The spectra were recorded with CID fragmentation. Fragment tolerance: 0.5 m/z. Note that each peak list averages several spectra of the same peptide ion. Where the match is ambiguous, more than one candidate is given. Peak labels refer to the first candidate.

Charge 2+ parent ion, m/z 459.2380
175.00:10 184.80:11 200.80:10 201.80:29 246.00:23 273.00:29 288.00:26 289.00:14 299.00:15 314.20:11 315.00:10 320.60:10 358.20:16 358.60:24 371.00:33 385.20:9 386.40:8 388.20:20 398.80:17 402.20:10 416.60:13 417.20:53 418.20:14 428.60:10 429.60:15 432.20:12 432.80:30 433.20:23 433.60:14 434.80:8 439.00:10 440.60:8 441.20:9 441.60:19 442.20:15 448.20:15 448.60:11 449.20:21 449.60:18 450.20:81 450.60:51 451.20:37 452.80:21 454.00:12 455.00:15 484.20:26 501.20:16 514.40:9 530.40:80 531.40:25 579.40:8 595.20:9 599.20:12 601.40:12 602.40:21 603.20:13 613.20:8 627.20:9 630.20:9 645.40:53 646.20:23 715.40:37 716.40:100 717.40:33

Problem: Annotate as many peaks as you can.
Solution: 716.40 y6 | 450.20 precursor-H2O^2 | 530.40 y4 | 645.40 y5 | 417.20 y3 | 717.40 y6 isotope | 273.00 b3 | 484.20 b5-NH3 | 288.00 y2 | 531.40 y4 isotope | 388.20 b4 | 501.20 b5 | 418.20 y3 isotope | 175.00 y1 | 630.20 b6 | 613.20 b6-NH3

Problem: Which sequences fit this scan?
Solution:
  SNADLELR (prob. 99%)